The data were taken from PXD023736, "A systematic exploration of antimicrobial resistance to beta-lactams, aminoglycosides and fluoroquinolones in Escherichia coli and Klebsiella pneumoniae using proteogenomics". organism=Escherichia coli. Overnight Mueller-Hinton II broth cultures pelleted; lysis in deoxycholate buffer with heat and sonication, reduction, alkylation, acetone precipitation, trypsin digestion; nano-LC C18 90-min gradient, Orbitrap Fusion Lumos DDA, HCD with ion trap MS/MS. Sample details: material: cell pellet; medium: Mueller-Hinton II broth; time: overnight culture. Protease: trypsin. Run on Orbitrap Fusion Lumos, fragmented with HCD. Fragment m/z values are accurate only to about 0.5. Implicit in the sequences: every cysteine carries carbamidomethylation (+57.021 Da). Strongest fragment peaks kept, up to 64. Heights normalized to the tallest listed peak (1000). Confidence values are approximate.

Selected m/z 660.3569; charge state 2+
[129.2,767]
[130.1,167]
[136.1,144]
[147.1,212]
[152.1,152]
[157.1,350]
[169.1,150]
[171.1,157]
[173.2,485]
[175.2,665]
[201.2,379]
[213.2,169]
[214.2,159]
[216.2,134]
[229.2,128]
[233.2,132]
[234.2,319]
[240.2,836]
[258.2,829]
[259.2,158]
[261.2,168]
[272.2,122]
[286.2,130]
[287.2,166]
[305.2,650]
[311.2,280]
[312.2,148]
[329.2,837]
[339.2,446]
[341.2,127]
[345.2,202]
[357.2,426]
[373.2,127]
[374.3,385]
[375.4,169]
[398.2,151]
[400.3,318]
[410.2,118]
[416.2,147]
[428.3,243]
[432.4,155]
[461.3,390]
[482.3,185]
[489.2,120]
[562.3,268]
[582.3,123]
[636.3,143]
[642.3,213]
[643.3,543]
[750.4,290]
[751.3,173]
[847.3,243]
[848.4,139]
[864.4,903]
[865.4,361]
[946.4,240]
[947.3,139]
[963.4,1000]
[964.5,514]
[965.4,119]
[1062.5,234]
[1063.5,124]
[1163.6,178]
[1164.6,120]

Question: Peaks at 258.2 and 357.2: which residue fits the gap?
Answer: Measured gap 99.0 versus residue mass 99.1: a match to valine (V).

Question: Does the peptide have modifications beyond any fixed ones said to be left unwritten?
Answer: No, none.

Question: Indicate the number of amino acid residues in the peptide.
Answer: Peptide length = 12 residues.

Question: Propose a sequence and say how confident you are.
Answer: GVTVVNNFDAKR (near certain, 99%)

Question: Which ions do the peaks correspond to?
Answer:
175.2 → y1
374.3 → y3
489.2 → y4
636.3 → y5
750.4 → y6
864.4 → y7
963.4 → y8
482.3 → y8++
1062.5 → y9
1163.6 → y10
582.3 → y10++
157.1 → b2
258.2 → b3
357.2 → b4
946.4 → b9
286.2 → y2-NH3
240.2 → b3-H2O
339.2 → b4-H2O
129.2 → a2
329.2 → a4
428.3 → a5
751.3 → y6 isotope
865.4 → y7 isotope
947.3 → b9 isotope
964.5 → y8 isotope
1063.5 → y9 isotope
1164.6 → y10 isotope

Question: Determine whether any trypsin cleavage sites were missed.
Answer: The chain stayed uncut after K11, which makes 1.